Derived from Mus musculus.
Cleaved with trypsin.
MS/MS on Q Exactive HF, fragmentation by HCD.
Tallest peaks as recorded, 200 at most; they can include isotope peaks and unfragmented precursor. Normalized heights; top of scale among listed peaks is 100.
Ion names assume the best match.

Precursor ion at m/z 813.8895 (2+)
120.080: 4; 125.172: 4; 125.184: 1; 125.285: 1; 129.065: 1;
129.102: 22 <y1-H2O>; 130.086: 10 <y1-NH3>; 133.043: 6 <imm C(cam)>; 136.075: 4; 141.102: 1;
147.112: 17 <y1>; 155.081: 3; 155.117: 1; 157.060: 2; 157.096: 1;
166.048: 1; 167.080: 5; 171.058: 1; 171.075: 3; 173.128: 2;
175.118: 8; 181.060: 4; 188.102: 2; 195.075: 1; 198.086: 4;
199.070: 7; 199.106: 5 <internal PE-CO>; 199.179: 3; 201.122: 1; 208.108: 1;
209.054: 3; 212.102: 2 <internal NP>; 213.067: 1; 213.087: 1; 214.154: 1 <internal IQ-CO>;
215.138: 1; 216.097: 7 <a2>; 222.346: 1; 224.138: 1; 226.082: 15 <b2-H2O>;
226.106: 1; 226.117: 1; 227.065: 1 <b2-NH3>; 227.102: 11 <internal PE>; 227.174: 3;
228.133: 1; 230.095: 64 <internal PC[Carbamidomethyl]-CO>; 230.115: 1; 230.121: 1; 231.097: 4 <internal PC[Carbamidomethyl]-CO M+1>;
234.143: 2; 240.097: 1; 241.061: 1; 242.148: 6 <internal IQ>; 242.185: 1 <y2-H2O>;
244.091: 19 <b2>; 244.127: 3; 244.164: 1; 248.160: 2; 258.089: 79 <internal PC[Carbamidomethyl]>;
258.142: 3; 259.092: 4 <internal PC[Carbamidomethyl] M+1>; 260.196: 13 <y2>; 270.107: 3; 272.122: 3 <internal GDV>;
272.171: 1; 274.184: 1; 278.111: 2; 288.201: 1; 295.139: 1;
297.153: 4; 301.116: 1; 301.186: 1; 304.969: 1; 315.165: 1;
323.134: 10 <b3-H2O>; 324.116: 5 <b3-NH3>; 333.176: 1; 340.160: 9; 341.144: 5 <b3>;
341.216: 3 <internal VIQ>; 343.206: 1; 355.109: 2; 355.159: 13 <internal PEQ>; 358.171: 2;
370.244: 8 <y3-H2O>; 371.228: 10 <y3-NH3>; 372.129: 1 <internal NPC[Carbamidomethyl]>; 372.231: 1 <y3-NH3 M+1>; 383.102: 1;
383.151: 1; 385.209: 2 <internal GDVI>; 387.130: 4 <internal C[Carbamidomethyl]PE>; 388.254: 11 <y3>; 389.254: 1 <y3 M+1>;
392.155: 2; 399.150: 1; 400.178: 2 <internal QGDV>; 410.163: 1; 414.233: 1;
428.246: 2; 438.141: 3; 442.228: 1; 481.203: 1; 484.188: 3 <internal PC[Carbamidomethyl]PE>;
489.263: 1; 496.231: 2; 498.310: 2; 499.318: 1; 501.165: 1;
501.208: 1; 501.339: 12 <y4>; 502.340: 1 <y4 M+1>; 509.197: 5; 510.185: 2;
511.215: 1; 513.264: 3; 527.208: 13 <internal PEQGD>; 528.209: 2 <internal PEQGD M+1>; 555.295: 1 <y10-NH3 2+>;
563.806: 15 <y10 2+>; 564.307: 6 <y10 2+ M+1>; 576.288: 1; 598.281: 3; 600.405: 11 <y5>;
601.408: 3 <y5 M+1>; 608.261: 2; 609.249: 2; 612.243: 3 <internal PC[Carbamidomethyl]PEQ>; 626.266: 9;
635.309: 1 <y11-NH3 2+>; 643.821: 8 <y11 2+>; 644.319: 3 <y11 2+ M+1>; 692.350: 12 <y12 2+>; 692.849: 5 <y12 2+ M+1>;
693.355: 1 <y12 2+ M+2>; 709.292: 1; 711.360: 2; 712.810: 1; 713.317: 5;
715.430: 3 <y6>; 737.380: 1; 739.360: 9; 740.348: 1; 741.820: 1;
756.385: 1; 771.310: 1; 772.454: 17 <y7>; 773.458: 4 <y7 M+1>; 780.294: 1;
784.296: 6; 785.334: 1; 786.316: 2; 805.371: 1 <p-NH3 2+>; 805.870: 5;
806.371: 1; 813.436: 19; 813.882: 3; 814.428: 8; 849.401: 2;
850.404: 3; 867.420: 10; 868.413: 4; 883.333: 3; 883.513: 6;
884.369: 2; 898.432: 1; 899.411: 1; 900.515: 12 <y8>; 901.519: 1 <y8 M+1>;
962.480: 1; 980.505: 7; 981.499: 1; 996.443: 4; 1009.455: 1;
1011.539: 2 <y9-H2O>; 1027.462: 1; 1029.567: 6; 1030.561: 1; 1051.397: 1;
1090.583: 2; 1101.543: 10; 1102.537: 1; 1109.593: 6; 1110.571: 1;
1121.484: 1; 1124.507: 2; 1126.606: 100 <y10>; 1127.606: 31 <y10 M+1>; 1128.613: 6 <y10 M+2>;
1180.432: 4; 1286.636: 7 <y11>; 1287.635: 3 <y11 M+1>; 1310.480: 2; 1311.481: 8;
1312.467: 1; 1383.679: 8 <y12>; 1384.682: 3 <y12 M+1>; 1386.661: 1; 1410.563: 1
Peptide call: ENPC[Carbamidomethyl]PEQGDVIQIK 99%
Formula: C68H111N19O25S
Matched intensity: 66%
Bonds covered: 11 of 13
From protein: Negative elongation factor A (Nelfa, Q8BG30)